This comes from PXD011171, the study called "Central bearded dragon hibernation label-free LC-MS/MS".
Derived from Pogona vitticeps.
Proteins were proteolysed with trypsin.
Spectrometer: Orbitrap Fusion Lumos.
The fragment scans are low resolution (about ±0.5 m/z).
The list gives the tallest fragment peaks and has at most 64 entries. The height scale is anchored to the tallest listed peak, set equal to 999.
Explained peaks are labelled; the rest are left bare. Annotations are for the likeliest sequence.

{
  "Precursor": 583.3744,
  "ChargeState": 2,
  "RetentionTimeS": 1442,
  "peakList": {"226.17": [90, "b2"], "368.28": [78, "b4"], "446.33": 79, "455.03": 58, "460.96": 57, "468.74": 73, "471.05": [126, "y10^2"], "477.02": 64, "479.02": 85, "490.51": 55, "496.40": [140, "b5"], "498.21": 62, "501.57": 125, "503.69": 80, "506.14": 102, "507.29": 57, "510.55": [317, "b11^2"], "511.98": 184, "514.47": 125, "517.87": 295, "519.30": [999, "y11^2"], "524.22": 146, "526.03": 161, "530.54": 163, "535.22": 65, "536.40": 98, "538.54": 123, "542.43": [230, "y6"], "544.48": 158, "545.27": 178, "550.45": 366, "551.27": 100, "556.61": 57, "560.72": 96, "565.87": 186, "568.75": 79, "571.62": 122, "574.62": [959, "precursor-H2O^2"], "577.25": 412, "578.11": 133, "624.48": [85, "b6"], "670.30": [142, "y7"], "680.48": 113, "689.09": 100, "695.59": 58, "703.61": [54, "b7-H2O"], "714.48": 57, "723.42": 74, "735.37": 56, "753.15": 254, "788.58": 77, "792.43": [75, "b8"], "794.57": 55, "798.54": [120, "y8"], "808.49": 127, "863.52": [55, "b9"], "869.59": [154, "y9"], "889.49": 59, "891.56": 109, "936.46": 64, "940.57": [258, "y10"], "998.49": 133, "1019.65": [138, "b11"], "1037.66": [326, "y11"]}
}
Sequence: KPAAKKPAAGVK
Est. probability: 99%
Modifications: none | Chemical formula: C53H96N16O13 | Calculated monoisotopic mass: 1164.7343 Da | Precursor error: -0.0 ppm | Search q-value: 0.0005 | Measured neutral mass: 1164.734 Da | Stretches of unproven order: P7-A8, G10-V11